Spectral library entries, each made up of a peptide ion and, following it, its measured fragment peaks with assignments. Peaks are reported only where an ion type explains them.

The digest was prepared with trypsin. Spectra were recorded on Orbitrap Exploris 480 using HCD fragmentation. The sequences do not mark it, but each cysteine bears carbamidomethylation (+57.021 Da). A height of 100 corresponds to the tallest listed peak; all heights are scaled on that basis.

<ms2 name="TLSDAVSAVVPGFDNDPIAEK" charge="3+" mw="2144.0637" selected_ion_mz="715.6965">
<peak_mz>601.788 1202.570 557.333 187.144 727.361 745.374 1105.518 646.243 844.442 826.430 215.139 901.420 147.113 129.102 786.401 155.081 347.192 417.176 258.144 1048.499 651.319 569.292 120.080 656.329</peak_mz>
<rel>100 70 31 23 20 19 19 16 14 13 12 10 9 9 9 8 8 8 8 7 7 6 6 6</rel>
<ann>"y11^2" "y11" "y5" "a2" "b8-H2O" "b8" "y10" "int(PGFDND)" "b9" "b9-H2O" "b2" "y8" "y1" "y1-H2O" "y7" "int(PG)" "y3" "int(PGFD)" "y2-H2O" "y9" "y12^2" "b6-H2O" "imm. F" "b7-H2O"</ann>
</ms2>
Confidence: 0.99

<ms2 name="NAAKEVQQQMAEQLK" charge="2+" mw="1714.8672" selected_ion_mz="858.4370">
<peak_mz>129.102 1331.663 849.929 186.087 1202.621 1103.552 514.262 257.124 730.382 613.330 765.900 200.139 260.197 975.492 147.113 588.339 719.377 1459.759 847.433 741.390 517.298 388.255 1086.523 158.092 1328.626 496.251 849.440 958.467 869.447 997.502 101.071 240.096 830.407 497.238</peak_mz>
<rel>100 94 87 81 71 71 64 64 55 53 51 43 37 37 36 33 31 31 29 29 28 26 25 23 21 18 18 17 16 16 15 15 15 14</rel>
<ann>"y1-H2O" "y11" "p-NH3^2" "b2" "y10" "y9" "b5" "b3" "y12^2" "b6" "y13^2" "int(AK)" "y2" "y8" "y1" "y5" "y6" "y12" "y7" "b7" "y4" "y3" "y9-NH3" "a2" "b12" "b5-H2O" "p-H2O^2" "y8-NH3" "b8" "b9" "imm. Q" "b3-NH3" "y7-NH3" "b5-NH3"</ann>
</ms2>
Confidence: 0.99

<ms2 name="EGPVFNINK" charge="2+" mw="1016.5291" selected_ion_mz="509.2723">
<peak_mz>635.351 266.114 416.240 129.102 261.156 488.283 734.421 147.113 365.182 831.471 120.081 374.240</peak_mz>
<rel>100 45 44 39 33 29 27 24 16 12 11 11</rel>
<ann>"y5" "b3-H2O" "y7^2" "y1-H2O" "y2" "y4" "y6" "y1" "b4-H2O" "y7" "imm. F" "y3"</ann>
</ms2>
Confidence: 0.99

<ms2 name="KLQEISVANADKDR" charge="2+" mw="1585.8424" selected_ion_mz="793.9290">
<peak_mz>975.484 785.418 1088.569 789.384 1217.611 673.338 175.119 418.240 1345.672 612.371 729.880 718.353 888.452 664.827 784.924 1458.754 371.192 1412.740 499.287 1169.616 664.333 370.245 798.470 584.376 869.501 258.108 242.185 699.403 1328.644 352.234 101.107 242.149 481.276 604.304</peak_mz>
<rel>100 57 46 43 40 40 32 29 29 26 26 24 24 23 23 16 15 15 14 14 14 13 12 11 9 8 8 8 7 6 6 6 6 6</rel>
<ann>"y9" "p-NH3^2" "y10" "y7" "y11" "y12^2" "y1" "y3" "y12" "b5" "y13^2" "y6" "y8" "y12-NH3^2" "p-H2O^2" "y13" "int(LQE)" "b13" "b4" "b11" "y12-H2O^2" "b3" "b7" "a5" "b8" "int(QE)" "b2" "b6" "y12-NH3" "b3-H2O" "a1" "int(LQ)" "b4-H2O" "y5"</ann>
</ms2>
Confidence: 0.99

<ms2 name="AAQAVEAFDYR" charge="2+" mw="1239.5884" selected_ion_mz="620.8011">
<peak_mz>800.358 970.462 899.425 101.071 338.182 271.140 671.315 342.177 115.087 175.119 143.081 200.103 540.758 600.278 102.055 120.081 136.076</peak_mz>
<rel>100 82 78 75 66 53 43 38 34 27 26 22 20 19 18 17 17</rel>
<ann>"y6" "y8" "y7" "imm. Q" "y2" "b3" "y5" "b4" "a2" "y1" "b2" "int(AQ)" "y9-H2O^2" "y4" "imm. E" "imm. F" "imm. Y"</ann>
</ms2>
Confidence: 0.99